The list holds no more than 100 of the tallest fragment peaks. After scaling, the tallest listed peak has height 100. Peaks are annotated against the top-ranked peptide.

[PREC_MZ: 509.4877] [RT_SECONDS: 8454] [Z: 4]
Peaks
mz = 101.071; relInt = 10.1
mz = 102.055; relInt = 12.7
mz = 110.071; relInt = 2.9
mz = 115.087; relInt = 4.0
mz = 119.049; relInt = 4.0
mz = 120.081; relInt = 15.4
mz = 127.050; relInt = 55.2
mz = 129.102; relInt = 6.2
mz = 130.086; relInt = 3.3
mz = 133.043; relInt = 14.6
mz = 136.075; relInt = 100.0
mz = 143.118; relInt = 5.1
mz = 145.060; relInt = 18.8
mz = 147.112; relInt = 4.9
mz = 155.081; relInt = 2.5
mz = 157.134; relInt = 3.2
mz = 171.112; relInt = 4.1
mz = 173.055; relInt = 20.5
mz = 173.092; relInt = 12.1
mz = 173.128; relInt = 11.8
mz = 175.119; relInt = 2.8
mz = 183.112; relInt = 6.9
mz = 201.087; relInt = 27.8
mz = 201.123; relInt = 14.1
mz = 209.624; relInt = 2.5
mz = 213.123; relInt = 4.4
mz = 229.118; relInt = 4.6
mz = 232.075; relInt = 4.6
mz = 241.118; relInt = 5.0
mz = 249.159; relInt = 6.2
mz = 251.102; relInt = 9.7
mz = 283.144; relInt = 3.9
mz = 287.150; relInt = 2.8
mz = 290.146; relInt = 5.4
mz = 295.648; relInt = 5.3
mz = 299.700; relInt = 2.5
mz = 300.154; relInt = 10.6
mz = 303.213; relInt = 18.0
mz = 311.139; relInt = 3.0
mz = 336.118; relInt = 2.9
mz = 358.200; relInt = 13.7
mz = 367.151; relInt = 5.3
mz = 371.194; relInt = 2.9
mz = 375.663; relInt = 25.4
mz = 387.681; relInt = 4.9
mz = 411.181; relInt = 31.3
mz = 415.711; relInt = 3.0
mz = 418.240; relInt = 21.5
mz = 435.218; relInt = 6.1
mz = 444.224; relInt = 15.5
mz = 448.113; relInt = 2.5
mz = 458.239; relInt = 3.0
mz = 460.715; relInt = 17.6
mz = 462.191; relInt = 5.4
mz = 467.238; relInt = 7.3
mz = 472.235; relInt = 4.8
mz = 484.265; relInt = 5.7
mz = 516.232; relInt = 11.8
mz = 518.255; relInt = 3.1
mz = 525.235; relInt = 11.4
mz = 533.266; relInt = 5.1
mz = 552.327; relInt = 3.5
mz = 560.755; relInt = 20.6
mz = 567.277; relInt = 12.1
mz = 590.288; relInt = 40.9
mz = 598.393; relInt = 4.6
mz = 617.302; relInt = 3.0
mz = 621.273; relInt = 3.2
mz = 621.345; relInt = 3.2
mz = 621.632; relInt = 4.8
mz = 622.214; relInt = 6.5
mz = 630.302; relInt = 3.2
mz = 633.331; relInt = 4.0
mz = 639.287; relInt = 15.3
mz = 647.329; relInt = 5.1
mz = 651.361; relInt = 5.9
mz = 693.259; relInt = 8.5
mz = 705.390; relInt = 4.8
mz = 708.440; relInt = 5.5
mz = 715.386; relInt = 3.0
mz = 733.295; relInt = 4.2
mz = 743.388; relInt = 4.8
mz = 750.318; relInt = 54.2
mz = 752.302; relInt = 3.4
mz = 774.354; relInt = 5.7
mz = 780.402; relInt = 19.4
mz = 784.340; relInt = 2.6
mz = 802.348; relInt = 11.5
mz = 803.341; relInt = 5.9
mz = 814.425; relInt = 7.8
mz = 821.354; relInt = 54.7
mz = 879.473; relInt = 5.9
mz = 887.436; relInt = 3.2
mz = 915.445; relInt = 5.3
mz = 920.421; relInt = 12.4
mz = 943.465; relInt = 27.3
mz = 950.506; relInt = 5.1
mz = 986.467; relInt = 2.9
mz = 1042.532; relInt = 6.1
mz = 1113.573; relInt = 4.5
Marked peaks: {"imm. Y": 136.08, "y7": 821.35, "y6": 750.32, "y5": 590.29, "y7^2": 411.18, "int. AE": 201.09, "y6^2": 375.66, "y3": 418.24, "y10^2": 560.76, "b2": 173.06, "a2": 145.06, "y2": 303.21, "y8^2": 460.72, "imm. F": 120.08, "b5": 639.29, "imm. C(cam)": 133.04, "int. EV-CO": 201.12, "imm. E": 102.06, "y8": 920.42, "int. AE-CO": 173.09, "y14^3": 567.28, "b6": 802.35, "y9^2": 525.24, "int. AEV": 300.15, "int. YFR": 467.24, "y1-H2O": 129.10, "y7-H2O": 803.34, "a6": 774.35, "y5^2": 295.65, "y6-NH3^2": 367.15, "int. VA-CO": 143.12, "y4": 533.27, "y1": 147.11, "y15^3": 621.63, "int. AC(cam)": 232.08, "int. EV": 229.12, "y6-NH3": 733.30, "int. VA": 171.11, "y1-NH3": 130.09, "int. YFRY": 630.30, "b5-H2O": 621.27, "y13^3": 518.26, "b5-H2O^2": 311.14, "y11^2": 617.30, "int. AEVA": 371.19, "b8": 986.47, "b3": 336.12, "b6-H2O": 784.34, "int. C(cam)GDD": 448.11, "y3^2": 209.62}
Matches: {"GDYFRYLAEVAC(cam)GDDRK": "secure, 99%"}
Mods: carbamidomethylation on C12
Calculated monoisotopic mass: 2033.9265 Da
Share of listed intensity explained: 66%
Bonds covered: 15 of 16
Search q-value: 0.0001

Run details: Sample source (organism): Homo sapiens. The sample: material: brain; extract: sarkosyl-insoluble fraction; method: label-free LC-MS/MS, Q Exactive Plus. Protein cleavage by trypsin. Spectra were acquired by HCD fragmentation.